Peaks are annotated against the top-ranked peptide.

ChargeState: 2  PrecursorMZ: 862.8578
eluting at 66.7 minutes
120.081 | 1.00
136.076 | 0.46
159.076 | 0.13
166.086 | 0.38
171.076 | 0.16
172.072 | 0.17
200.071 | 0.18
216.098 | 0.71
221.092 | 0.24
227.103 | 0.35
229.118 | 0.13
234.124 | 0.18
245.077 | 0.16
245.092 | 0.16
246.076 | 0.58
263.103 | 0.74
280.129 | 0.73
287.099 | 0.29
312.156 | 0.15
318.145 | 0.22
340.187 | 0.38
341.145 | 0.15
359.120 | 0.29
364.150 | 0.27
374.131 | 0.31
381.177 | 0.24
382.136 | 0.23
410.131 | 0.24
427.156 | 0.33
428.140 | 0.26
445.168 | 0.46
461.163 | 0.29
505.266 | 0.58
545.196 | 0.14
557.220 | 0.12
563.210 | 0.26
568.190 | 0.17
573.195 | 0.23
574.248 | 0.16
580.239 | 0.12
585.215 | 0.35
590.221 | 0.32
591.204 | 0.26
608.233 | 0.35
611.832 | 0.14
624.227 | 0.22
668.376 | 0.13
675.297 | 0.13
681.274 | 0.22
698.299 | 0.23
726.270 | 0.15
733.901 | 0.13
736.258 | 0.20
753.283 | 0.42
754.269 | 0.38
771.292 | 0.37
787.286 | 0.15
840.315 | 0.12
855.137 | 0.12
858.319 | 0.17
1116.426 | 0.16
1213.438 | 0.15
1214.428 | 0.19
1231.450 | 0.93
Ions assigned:
- y1+ +F, 166.086
- y2+ +N, 280.129
- y3+ +T, 381.177
- b2+ +TG, 159.076
- b5+ +NGD, 445.168
- b6+ +Y, 608.233
- b7+ +Y, 771.292
- b8+ +S, 858.319
- b11+ +SGN, 1116.426
- b12+ +D, 1231.450
- y2-NH3+, 263.103
- y3-NH3+, 364.150
- b5-H2O+, 427.156
- b5-NH3+, 428.140
- b6-H2O+, 590.221
- b6-NH3+, 591.204
- b7-H2O+, 753.283
- b7-NH3+, 754.269
- b8-H2O+, 840.315
- b12-H2O+, 1213.438
- b12-NH3+, 1214.428
- a6+, 580.239
- int GN, 172.072
- int TN, 216.098
- int DL, 229.118
- int NGD, 287.099
- int SGND, 374.131
- F immonium, 120.081
- Y immonium, 136.076
Peptide candidates:
1. TGNGDYYSSGNDLTNF (prob. 0.99)
Modifications: none; Calculated monoisotopic mass: 1723.6962 Da; Matched intensity: 57%; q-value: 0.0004; Source protein: Enoyl-CoA delta isomerase 2 (ECI2, O75521); Protein positions: 190-205; Neutral mass: 1723.701 Da

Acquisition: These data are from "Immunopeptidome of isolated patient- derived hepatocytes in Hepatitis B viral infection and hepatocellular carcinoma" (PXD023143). Organism(s): Homo sapiens. The sample: extract: HLA-I bound peptides (immunoprecipitation). Protease treatment was omitted before the peptides were measured. Setup: Orbitrap Fusion Lumos, HCD.